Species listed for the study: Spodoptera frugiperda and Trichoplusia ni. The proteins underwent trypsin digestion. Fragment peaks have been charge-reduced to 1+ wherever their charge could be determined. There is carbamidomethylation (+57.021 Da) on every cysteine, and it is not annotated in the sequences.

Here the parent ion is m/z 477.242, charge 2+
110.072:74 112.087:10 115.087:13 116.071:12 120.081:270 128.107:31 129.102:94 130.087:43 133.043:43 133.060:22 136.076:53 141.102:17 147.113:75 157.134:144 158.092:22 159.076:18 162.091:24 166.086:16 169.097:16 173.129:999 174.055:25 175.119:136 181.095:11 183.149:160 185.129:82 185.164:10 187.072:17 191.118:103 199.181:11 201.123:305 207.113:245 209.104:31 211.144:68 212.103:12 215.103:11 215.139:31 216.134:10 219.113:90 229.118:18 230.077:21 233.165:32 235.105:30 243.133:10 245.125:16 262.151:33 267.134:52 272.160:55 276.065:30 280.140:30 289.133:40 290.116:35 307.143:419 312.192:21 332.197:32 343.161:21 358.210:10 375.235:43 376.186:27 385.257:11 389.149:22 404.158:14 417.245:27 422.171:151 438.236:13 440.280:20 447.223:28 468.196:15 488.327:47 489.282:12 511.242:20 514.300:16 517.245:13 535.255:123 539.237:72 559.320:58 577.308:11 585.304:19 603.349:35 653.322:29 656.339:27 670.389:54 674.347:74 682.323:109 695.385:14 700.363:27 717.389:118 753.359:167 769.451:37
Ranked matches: {"SLAFLDCK": "almost certain, 99%"}
Mods: only the fixed ones
Bonds covered: 6 of 7
Source protein: Cell division cycle protein 27 homolog (LOC118272424, A0A2H1V9T5)
Species: Spodoptera frugiperda
Observed mass: 952.469 Da
Stretches of unproven order: S1-L2
Annotation: 147.11 y1 +K, 307.14 y2 +C, 422.17 y3 +D, 535.26 y4 +L, 682.32 y5 +F, 753.36 y6 +A, 201.12 b2 +SL, 272.16 b3 +A, 129.10 y1-H2O, 130.09 y1-NH3, 289.13 y2-H2O, 290.12 y2-NH3, 404.16 y3-H2O, 517.25 y4-H2O, 514.30 b5-H2O, 173.13 a2, 157.13 internal LA-CO, 185.13 internal LA, 191.12 internal AF-CO, 219.11 internal AF, 229.12 internal LD, 276.07 internal DC, 332.20 internal LAF, 376.19 internal FLD, 389.15 internal LDC, 447.22 internal AFLD, 120.08 imm F, 133.04 imm C(cam)